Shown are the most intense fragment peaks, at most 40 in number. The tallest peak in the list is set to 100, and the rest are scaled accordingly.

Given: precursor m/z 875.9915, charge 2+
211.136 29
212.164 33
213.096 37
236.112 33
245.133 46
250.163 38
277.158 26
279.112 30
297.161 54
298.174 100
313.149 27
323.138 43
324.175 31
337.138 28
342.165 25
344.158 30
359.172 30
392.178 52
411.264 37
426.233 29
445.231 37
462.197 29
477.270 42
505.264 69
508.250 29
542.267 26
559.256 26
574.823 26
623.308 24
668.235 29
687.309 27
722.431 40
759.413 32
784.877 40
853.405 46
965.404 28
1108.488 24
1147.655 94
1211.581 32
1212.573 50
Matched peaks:
722.431,y6
1147.655,y10
277.158,b2
392.178,b3
505.264,b4
477.270,a4
Best candidate: YIDLVPTNLPHLVTR (fairly confident)
Mods: none
Formula: C81H131N21O22
Mass error: -5.3 ppm
Share of listed intensity explained: 21%
Backbone bonds with an ion: 5 of 14
Protein's organism: Rattus norvegicus
Measured neutral mass: 1749.968 Da

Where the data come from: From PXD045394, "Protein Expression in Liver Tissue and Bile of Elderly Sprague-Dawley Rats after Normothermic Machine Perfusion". The sample derives from Rattus norvegicus. Conditions of this sample: strain: Sprague-Dawley; material: liver tissue. The proteins underwent trypsin digestion. The experiment used impact II as its mass spectrometer.